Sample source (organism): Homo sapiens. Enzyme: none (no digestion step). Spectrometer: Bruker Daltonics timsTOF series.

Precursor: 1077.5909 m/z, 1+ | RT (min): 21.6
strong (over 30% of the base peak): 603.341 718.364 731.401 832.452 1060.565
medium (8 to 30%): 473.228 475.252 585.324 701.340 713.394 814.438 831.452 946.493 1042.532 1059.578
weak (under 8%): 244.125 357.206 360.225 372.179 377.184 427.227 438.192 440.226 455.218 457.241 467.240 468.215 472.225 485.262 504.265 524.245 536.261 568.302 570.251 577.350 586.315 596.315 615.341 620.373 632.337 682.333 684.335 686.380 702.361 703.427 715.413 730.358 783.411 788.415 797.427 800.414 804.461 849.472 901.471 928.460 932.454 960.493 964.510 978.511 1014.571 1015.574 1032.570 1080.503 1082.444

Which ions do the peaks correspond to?
244.125 = int DK, 357.206 = int IDK, 360.225 = b3+, 372.179 = int DKQ, 457.241 = b4-H2O+, 473.228 = int DKQT, 475.252 = b4+, 485.262 = int IDKQ, 585.324 = b5-H2O+, 586.315 = b5-NH3+, 603.341 = b5+, 701.340 = y6-NH3+, 713.394 = b6-H2O+, 718.364 = y6+, 731.401 = b6+, 804.461 = a7+, 814.438 = b7-H2O+, 831.452 = y7+, 832.452 = b7+, 946.493 = b8+, 960.493 = y8-H2O+, 978.511 = y8+, 1059.578 = precursor-H2O+, 1060.565 = precursor-NH3+

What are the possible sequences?
VFIDKQTNL
Match confidence: 99%

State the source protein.
CUGBP Elav-like family member 1 (CELF1, Q92879), residues 432 to 440; it is shared, with other genes numbering 1.

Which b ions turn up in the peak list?
b3, b4, b5, b6, b7 and b8.

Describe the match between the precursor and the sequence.
Using the theoretical m/z of 1077.5939, one obtains an error of -2.8 ppm.